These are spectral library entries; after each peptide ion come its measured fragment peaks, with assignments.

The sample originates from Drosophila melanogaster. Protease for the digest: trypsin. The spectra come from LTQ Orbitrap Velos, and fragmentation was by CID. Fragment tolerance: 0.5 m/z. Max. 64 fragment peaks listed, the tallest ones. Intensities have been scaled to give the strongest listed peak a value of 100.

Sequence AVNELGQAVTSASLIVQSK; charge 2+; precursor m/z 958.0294
peak 461.36 I=35 y4
peak 574.32 I=29 y5
peak 687.47 I=14 y6
peak 694.54 I=8
peak 713.43 I=10
peak 748.35 I=8
peak 749.29 I=8
peak 766.43 I=17 b8-NH3
peak 774.44 I=39 y7
peak 775.49 I=10 y7 M+1
peak 783.47 I=22 b8
peak 784.46 I=8 b8 M+1
peak 824.40 I=9
peak 845.54 I=33 y8
peak 846.49 I=11 y8 M+1
peak 848.53 I=12
peak 850.75 I=10
peak 864.44 I=13 b9-H2O
peak 865.50 I=25 b9-NH3
peak 874.03 I=9
peak 882.52 I=33 b9
peak 883.62 I=21 b9 M+1
peak 897.75 I=8
peak 899.41 I=8
peak 905.64 I=10
peak 906.56 I=8
peak 914.43 I=12
peak 915.43 I=11
peak 922.50 I=12 y18++
peak 923.33 I=18
peak 925.18 I=10
peak 926.26 I=10
peak 927.16 I=26
peak 928.32 I=12
peak 932.56 I=27 y9
peak 983.49 I=12 b10
peak 998.43 I=9
peak 1033.58 I=100 y10
peak 1034.58 I=39 y10 M+1
peak 1035.51 I=8
peak 1123.42 I=9
peak 1124.55 I=9
peak 1132.70 I=59 y11
peak 1133.77 I=26 y11 M+1
peak 1141.63 I=9 b12
peak 1161.91 I=10
peak 1162.95 I=10
peak 1190.45 I=38
peak 1191.22 I=17
peak 1203.73 I=35 y12
peak 1204.78 I=20 y12 M+1
peak 1219.92 I=11
peak 1323.74 I=10 b14-H2O
peak 1324.81 I=8 b14-H2O M+1
peak 1341.85 I=8 b14
peak 1388.75 I=24 y14
peak 1389.83 I=19 y14 M+1
peak 1436.79 I=10 b15-H2O
peak 1437.79 I=8
peak 1454.82 I=24 b15
peak 1455.86 I=19 b15 M+1
peak 1501.88 I=8 y15
peak 1553.87 I=12 b16
peak 1554.91 I=10 b16 M+1
Estimated confidence: 99%

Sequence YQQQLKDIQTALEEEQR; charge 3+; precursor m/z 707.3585
peak 292.22 I=13 b2
peak 303.35 I=10 y2
peak 432.26 I=15 y3
peak 453.07 I=9
peak 543.51 I=10
peak 561.37 I=42 y4
peak 562.39 I=17 y4 M+1
peak 573.64 I=9 b9++
peak 591.52 I=9
peak 593.53 I=10
peak 595.58 I=11
peak 615.07 I=16
peak 616.10 I=12
peak 624.02 I=19 b10++
peak 633.99 I=10
peak 641.78 I=11
peak 642.55 I=12
peak 645.51 I=14
peak 650.60 I=50 b11-H2O++
peak 651.38 I=10
peak 655.57 I=8
peak 659.54 I=39 b11++
peak 661.46 I=23 b5
peak 662.46 I=9 b5 M+1
peak 671.53 I=9
peak 672.39 I=44 y5-H2O
peak 673.45 I=28
peak 676.55 I=20
peak 680.60 I=11
peak 730.70 I=14 y12++
peak 768.89 I=11
peak 771.19 I=9
peak 772.17 I=10
peak 780.79 I=13
peak 787.21 I=9 y13++
peak 803.49 I=100 y6
peak 804.53 I=25 y6 M+1
peak 805.60 I=12
peak 833.67 I=19
peak 842.36 I=11
peak 843.38 I=10
peak 861.58 I=11
peak 874.45 I=32 y7
peak 875.48 I=10 y7 M+1
peak 888.80 I=12
peak 889.74 I=13
peak 890.71 I=22
peak 897.38 I=11
peak 898.21 I=15
peak 906.32 I=22
peak 907.17 I=25
peak 910.43 I=8
peak 911.23 I=19
peak 915.26 I=45 y15++
peak 916.17 I=16
peak 931.64 I=9
peak 938.77 I=18
peak 939.63 I=18
peak 947.78 I=40
peak 957.50 I=9
peak 973.91 I=9
peak 975.56 I=30 y8
peak 976.51 I=13 y8 M+1
peak 1017.70 I=9 b8
Estimated confidence: 99%